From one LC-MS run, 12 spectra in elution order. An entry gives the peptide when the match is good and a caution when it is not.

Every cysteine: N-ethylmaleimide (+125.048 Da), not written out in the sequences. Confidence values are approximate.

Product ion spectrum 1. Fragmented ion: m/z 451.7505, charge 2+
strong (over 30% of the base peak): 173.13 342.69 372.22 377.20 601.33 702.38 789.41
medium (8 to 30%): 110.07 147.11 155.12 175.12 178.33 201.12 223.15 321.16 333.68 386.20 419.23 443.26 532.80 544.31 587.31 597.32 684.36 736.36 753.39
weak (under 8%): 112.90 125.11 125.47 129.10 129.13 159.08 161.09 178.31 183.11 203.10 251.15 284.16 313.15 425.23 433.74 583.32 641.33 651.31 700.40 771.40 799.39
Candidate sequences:
  LSTGTAPGAK: 99%
PTMs: none | Calculated monoisotopic mass: 901.4869 Da | Matched intensity: 66% | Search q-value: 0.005
Ions assigned: 702.38 y8, 342.69 y8-H2O^2, 372.22 y4, 789.41 y9, 601.33 y7, 173.13 a2, 201.12 b2, 544.31 y6, 443.26 y5, 684.36 y8-H2O, 386.20 y9-H2O^2, 147.11 y1, 771.40 y9-H2O, 284.16 b3-H2O, 129.10 y1-H2O, 583.32 y7-H2O, 183.11 b2-H2O, 159.08 internal-TG

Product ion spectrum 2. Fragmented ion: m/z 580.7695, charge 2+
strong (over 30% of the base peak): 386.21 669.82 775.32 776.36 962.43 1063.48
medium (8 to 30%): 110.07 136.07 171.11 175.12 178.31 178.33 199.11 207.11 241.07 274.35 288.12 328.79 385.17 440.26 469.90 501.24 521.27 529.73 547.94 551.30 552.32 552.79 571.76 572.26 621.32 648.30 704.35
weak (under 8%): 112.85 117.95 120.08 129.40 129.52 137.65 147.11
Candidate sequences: no confident match

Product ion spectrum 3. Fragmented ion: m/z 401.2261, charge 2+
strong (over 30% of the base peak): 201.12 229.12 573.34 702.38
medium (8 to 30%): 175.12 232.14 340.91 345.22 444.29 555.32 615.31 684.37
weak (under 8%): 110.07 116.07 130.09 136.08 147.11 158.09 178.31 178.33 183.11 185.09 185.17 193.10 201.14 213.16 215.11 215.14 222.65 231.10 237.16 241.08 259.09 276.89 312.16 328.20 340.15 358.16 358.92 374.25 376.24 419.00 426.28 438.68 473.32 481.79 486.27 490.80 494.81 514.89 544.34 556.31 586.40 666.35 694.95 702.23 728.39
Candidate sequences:
  VEEVLGR: 95%
PTMs: none | Calculated monoisotopic mass: 800.4392 Da | Matched intensity: 82% | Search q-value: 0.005
Ions assigned: 573.34 y5, 201.12 a2, 702.38 y6, 229.12 b2, 444.29 y4, 345.22 y3, 232.14 y2, 684.37 y6-H2O, 555.32 y5-H2O, 175.12 y1, 358.16 b3, 328.20 y3-NH3, 215.11 y2-NH3, 259.09 internal-EE, 158.09 y1-NH3, 241.08 internal-EE-H2O, 340.15 b3-H2O, 185.17 internal-VL-CO, 556.31 y5-NH3, 231.10 internal-EE-CO, 213.16 internal-VL, 222.65 y4^2
Probable co-eluting peptide: RTIDEIVARK, charge 3, m/z 400.91; its peaks: 147.11 y1, 374.25 y3, 473.32 y4, 486.27 b4, 586.40 y5, 615.31 b5, 728.39 b6

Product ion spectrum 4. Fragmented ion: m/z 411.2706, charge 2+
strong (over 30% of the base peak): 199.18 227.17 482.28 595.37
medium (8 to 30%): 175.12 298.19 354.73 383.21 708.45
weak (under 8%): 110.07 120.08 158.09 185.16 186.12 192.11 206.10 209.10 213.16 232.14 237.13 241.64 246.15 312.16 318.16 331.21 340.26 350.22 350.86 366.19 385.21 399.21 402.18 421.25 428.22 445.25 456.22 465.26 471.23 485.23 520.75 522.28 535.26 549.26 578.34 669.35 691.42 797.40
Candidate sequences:
  ILIVHAR: 95%
PTMs: none | Calculated monoisotopic mass: 820.5283 Da | Matched intensity: 88% | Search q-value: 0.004
Ions assigned: 595.37 y5, 199.18 a2, 482.28 y4, 227.17 b2, 708.45 y6, 383.21 y3, 354.73 y6^2, 298.19 y5^2, 175.12 y1, 241.64 y4^2, 246.15 y2, 185.16 internal-IV-CO, 340.26 b3, 578.34 y5-NH3, 366.19 y3-NH3, 350.22 internal-IVH, 110.07 imm(H), 465.26 y4-NH3, 237.13 internal-VH, 158.09 y1-NH3, 213.16 internal-IV, 209.10 internal-HA, 691.42 y6-NH3, 421.25 internal-IVHA

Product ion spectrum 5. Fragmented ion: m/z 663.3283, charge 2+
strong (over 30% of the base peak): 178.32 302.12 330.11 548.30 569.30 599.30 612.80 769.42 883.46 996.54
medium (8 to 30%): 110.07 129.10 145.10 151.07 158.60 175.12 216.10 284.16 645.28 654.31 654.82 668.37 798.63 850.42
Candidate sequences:
  TCLNTVHEGVK: 99%
PTMs: only the fixed ones | Calculated monoisotopic mass: 1324.6445 Da | Matched intensity: 63% | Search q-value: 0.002
Ions assigned: 330.11 b2, 996.54 y9, 302.12 a2, 883.46 y8, 612.80 y10^2, 769.42 y7, 569.30 y5, 216.10 internal-NT, 668.37 y6, 654.82 prec-NH3^2, 110.07 imm(H), 129.10 y1-H2O

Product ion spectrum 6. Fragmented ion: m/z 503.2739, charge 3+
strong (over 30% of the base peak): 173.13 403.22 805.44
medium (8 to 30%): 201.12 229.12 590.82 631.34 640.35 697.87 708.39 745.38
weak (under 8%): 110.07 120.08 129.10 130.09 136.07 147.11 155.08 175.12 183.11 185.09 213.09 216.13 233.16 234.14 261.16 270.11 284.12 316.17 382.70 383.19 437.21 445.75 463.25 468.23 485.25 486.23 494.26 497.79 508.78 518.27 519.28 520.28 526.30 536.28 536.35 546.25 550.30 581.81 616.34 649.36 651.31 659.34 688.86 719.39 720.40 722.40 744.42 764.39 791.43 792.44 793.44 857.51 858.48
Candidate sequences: not identified

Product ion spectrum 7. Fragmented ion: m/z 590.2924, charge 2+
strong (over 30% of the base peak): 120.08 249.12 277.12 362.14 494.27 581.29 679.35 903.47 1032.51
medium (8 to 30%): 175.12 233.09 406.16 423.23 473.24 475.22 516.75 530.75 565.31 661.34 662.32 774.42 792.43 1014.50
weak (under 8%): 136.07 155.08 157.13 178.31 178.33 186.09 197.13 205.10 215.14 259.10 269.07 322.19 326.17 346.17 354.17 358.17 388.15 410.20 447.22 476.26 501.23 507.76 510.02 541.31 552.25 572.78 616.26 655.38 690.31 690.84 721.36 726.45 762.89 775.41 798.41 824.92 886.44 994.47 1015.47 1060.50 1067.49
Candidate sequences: unassigned

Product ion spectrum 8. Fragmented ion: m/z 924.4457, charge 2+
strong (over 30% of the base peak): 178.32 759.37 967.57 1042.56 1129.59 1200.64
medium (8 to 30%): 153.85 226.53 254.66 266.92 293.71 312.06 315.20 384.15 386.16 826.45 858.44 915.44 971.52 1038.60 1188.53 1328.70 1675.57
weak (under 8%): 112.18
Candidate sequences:
  FGAEDGAASALVGGVGQGER: 90%
PTMs: none | Calculated monoisotopic mass: 1846.8810 Da | Matched intensity: 43% | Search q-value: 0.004
Ions assigned: 759.37 y8, 1129.59 y12, 1200.64 y13, 1042.56 y11, 858.44 y9, 971.52 y10, 1328.70 y15, 915.44 prec-H2O^2

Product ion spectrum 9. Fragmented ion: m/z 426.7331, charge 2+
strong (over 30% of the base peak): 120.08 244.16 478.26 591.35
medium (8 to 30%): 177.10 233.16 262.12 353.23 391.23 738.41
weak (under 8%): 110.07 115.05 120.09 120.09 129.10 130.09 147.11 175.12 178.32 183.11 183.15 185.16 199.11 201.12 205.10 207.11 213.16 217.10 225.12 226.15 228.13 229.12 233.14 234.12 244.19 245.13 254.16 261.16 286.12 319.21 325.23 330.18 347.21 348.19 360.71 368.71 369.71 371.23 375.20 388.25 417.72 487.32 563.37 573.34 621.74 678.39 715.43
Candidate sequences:
  GGFLSFPK: 95%
PTMs: none | Calculated monoisotopic mass: 851.4541 Da | Matched intensity: 82% | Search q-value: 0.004
Ions assigned: 120.08 imm(F), 478.26 y4, 244.16 y2, 591.35 y5, 262.12 b3, 233.16 internal-FL-CO, 738.41 y6, 391.23 y3, 177.10 internal-GF-CO, 369.71 y6^2, 147.11 y1, 226.15 y2-H2O, 261.16 internal-FL, 573.34 y5-H2O, 129.10 y1-H2O, 115.05 b2, 347.21 a4, 330.18 internal-FLS-H2O, 130.09 y1-NH3, 205.10 internal-GF, 360.71 y6-H2O^2, 201.12 internal-LS, 234.12 a3, 348.19 internal-FLS, 183.11 internal-LS-H2O, 245.13 internal-FP, 375.20 b4, 417.72 prec-H2O^2

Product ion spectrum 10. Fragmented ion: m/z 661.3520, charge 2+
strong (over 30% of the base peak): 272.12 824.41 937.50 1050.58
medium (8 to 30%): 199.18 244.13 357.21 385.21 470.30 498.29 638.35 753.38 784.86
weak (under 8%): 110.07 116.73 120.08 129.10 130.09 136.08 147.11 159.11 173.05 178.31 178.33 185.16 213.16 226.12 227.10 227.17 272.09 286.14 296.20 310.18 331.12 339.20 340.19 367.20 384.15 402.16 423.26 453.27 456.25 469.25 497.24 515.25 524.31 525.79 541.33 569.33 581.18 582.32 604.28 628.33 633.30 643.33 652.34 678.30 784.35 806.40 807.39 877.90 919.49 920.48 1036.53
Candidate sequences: no reliable match

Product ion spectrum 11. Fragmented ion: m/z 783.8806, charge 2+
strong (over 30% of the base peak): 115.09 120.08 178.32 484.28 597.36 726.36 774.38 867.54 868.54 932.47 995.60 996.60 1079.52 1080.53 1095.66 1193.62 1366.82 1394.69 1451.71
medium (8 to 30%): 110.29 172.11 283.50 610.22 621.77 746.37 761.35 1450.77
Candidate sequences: unassigned

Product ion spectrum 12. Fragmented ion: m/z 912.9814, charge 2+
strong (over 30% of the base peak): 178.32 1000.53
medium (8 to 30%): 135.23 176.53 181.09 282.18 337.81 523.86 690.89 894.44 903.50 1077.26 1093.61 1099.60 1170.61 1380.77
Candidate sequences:
  IDESPLAVPSQALLDEK: 90%
PTMs: none | Calculated monoisotopic mass: 1823.9517 Da | Matched intensity: 51% | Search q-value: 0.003 | Species: Rhodotorula toruloides
Ions assigned: 1000.53 y9, 1380.77 y13, 1170.61 y11, 690.89 y13^2, 1099.60 y10, 282.18 internal-PLA

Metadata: Species in the dataset: Yarrowia lipolytica and Rhodotorula toruloides. The sample: strain: IFO0880; material: cells; method: label-free data-dependent acquisition, Orbitrap Fusion Lumos. Proteolysis: trypsin. Fragmentation type: HCD.